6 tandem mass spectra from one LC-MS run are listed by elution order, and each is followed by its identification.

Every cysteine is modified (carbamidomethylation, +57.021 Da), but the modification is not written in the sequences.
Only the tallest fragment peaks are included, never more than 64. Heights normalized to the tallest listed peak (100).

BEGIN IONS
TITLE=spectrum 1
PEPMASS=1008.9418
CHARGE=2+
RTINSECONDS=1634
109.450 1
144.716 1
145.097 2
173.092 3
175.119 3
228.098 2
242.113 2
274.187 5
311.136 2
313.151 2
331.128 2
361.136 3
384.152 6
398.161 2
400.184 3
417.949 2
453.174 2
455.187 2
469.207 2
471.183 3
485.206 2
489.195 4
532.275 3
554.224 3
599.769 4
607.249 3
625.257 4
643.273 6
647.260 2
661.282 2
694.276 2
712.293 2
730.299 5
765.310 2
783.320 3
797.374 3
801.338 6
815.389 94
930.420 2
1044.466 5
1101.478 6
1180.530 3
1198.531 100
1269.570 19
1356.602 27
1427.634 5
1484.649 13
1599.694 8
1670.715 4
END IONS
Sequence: TASSADGASAPGGGDPGEEEVR (secure, 99%)
Chemical formula: C79H125N25O37
Bonds covered: 15 of 21
Marked peaks:
- 145.097: a(2)
- 173.092: b(2)
- 175.119: y(1)
- 242.113: b(3)-18
- 274.187: y(2)
- 313.151: int. SAPG
- 361.136: int. SSAD
- 384.152: int. PGGGD
- 400.184: b(5)-18
- 532.275: y(4)
- 599.769: y(12)(2+)
- 643.273: b(8)-18
- 661.282: b(8)
- 730.299: b(9)-18
- 797.374: y(7)-18
- 801.338: b(10)-18
- 815.389: y(7)
- 930.420: y(8)
- 1044.466: y(10)
- 1101.478: y(11)
- 1180.530: y(12)-18
- 1198.531: y(12)
- 1269.570: y(13)
- 1356.602: y(14)
- 1427.634: y(15)
- 1484.649: y(16)
- 1599.694: y(17)
- 1670.715: y(18)

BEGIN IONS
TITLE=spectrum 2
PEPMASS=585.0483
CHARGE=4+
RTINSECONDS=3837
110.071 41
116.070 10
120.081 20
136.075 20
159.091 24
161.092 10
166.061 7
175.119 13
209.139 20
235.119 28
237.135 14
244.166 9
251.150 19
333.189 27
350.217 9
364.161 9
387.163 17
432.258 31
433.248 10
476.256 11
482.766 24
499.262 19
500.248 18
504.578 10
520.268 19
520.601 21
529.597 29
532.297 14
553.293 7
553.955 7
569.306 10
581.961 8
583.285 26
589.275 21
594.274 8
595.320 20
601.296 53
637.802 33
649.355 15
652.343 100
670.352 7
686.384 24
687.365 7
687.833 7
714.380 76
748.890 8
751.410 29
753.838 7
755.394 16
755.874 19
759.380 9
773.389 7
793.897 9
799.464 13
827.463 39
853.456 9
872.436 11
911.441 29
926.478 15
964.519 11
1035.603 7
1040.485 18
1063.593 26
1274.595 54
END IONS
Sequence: RDDLTIIHVPHECVGYVTGR (secure, 99%)
Chemical formula: C101H161N31O31S
Bonds covered: 16 of 19
Marked peaks:
- 110.071: Imm-H
- 136.075: Imm-Y
- 175.119: y(1)
- 209.139: int. HV-28
- 235.119: int. PH
- 237.135: int. HV
- 251.150: int. IH
- 333.189: y(3)
- 350.217: int. IHV
- 364.161: int. PHE
- 387.163: b(3)
- 432.258: y(4)
- 476.256: b(12)(3+)
- 482.766: b(8)(2+)
- 500.248: b(4)
- 529.597: b(13)(3+)
- 532.297: b(9)(2+)
- 583.285: b(5)-18
- 589.275: y(10)(2+)
- 595.320: y(5)
- 601.296: b(5)
- 637.802: y(11)(2+)
- 649.355: b(11)(2+)
- 652.343: y(6)
- 686.384: a(6)
- 714.380: b(6)
- 751.410: y(7)
- 793.897: b(13)(2+)
- 799.464: a(7)
- 827.463: b(7)
- 911.441: y(8)
- 964.519: b(8)
- 1035.603: a(9)
- 1040.485: y(9)
- 1063.593: b(9)
- 1274.595: y(11)

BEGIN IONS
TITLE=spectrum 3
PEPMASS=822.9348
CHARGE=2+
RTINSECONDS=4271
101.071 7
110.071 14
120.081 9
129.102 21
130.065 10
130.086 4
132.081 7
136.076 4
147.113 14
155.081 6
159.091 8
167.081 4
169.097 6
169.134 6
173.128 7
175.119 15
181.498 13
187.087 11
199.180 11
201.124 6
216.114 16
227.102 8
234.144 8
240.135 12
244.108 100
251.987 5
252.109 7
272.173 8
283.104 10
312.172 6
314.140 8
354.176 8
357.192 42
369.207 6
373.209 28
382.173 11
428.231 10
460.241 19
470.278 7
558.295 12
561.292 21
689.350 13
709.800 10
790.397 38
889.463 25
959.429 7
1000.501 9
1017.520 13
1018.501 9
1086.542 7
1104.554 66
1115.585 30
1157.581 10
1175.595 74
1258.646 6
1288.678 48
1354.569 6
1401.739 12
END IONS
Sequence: GWLLASQVTQTSPEK (secure, 99%)
Chemical formula: C73H117N19O24
Bonds covered: 12 of 14
Marked peaks:
- 101.071: Imm-Q
- 129.102: y(1)-18
- 130.086: y(1)-17
- 147.113: y(1)
- 159.091: Imm-W
- 173.128: int. VT-28
- 201.124: int. VT
- 216.114: a(2)
- 227.102: int. PE
- 244.108: b(2)
- 357.192: b(3)
- 373.209: y(3)
- 460.241: y(4)
- 470.278: b(4)
- 561.292: y(5)
- 689.350: y(6)
- 790.397: y(7)
- 889.463: y(8)
- 1000.501: y(9)-17
- 1017.520: y(9)
- 1086.542: y(10)-18
- 1104.554: y(10)
- 1157.581: y(11)-18
- 1175.595: y(11)
- 1288.678: y(12)

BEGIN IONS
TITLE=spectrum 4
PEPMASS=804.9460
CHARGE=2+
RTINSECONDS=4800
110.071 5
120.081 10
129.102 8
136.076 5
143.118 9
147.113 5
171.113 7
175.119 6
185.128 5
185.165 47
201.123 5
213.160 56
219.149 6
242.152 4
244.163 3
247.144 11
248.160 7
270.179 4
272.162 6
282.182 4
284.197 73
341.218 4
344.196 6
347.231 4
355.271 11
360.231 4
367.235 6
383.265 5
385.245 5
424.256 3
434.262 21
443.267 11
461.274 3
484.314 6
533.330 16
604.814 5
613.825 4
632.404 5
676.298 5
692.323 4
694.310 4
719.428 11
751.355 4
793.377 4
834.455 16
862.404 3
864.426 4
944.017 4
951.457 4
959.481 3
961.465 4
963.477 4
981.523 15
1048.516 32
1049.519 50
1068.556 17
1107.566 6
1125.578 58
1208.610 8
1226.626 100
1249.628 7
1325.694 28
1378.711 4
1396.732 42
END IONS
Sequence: VIAVTGSFDSVVSVTK (secure, 99%)
Chemical formula: C72H121N17O24
Bonds covered: 14 of 15
Marked peaks:
- 120.081: Imm-F
- 129.102: y(1)-18
- 143.118: int. AV-28
- 147.113: y(1)
- 171.113: int. AV
- 185.128: int. IA
- 185.165: a(2)
- 201.123: int. VT
- 213.160: b(2)
- 248.160: y(2)
- 272.162: int. AVT
- 284.197: b(3)
- 347.231: y(3)
- 355.271: a(4)
- 383.265: b(4)
- 385.245: int. IAVT
- 434.262: y(4)
- 484.314: b(5)
- 533.330: y(5)
- 604.814: y(12)-18(2+)
- 632.404: y(6)
- 719.428: y(7)
- 834.455: y(8)
- 959.481: b(10)-18
- 981.523: y(9)
- 1068.556: y(10)
- 1107.566: y(11)-18
- 1125.578: y(11)
- 1208.610: y(12)-18
- 1226.626: y(12)
- 1325.694: y(13)
- 1378.711: y(14)-18
- 1396.732: y(14)

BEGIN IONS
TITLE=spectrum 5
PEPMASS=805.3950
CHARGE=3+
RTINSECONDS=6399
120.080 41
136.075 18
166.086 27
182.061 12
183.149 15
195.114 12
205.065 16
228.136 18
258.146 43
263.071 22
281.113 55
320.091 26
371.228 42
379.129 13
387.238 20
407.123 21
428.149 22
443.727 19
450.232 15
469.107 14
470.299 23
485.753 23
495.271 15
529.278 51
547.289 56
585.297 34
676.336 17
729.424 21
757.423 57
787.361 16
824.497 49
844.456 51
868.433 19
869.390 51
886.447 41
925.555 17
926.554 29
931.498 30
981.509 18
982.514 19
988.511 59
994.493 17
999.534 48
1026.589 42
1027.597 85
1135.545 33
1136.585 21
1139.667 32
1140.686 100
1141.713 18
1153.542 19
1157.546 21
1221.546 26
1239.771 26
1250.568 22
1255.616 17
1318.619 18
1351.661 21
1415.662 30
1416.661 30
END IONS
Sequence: VQAATNPFGIPPPPSAPLSSGM[Oxidation]DF (probable, 90%)
Chemical formula: C109H164N26O34S
Bonds covered: 9 of 23
Marked peaks:
- 120.080: Imm-F
- 166.086: y(1)
- 228.136: b(2)
- 281.113: y(2)
- 320.091: int. GM[Oxidation]D
- 379.129: int. SSGM[Oxidation]
- 407.123: int. SGM[Oxidation]D
- 428.149: y(3)
- 547.289: int. PPPPSA
- 585.297: b(6)
- 868.433: b(9)-18
- 886.447: b(9)
- 981.509: b(10)-18
- 982.514: b(10)-17
- 999.534: b(10)
- 1157.546: y(12)-64
- 1221.546: y(12)
- 1318.619: y(13)
- 1351.661: y(14)-64
- 1415.662: y(14)
- 1416.661: y(14) 13C

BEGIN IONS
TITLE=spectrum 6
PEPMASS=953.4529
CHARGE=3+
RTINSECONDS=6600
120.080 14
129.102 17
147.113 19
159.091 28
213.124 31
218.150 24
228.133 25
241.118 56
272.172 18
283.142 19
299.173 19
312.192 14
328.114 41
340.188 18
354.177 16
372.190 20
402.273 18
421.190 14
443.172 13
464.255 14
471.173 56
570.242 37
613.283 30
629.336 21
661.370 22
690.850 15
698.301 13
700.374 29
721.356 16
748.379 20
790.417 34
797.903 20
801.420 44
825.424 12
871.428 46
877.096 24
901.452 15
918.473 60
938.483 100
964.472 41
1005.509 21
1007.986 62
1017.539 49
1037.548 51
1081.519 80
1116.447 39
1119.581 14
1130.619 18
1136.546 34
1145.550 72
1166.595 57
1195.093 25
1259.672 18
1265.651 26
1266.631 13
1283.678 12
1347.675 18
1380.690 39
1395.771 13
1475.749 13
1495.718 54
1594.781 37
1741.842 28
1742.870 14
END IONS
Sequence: AAASAAGGDADEEPGLSEELVQEMQALAK (probable, 90%)
Chemical formula: C118H192N32O48S
Bonds covered: 12 of 28
Marked peaks:
- 129.102: y(1)-18
- 147.113: y(1)
- 218.150: y(2)
- 283.142: b(4)-18
- 354.177: b(5)-18
- 372.190: b(5)
- 402.273: y(4)
- 471.173: int. DEEP
- 613.283: int. PGLSEE
- 661.370: y(6)
- 790.417: y(7)
- 901.452: y(8)-17
- 918.473: y(8)
- 1017.539: y(9)
- 1116.447: b(13)
- 1130.619: y(10)
- 1259.672: y(11)
- 1475.749: y(13)
- 1742.870: y(16)

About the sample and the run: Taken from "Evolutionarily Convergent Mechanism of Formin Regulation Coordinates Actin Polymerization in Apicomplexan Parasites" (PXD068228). Derived from Toxoplasma gondii ME49. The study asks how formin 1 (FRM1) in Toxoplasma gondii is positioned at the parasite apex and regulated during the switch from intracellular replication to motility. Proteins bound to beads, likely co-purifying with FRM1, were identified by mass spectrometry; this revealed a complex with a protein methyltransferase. Experimental condition: strain: ME49; extract: in-gel tryptic digest. The digestion used trypsin. The mass spectrometer was Orbitrap Eclipse.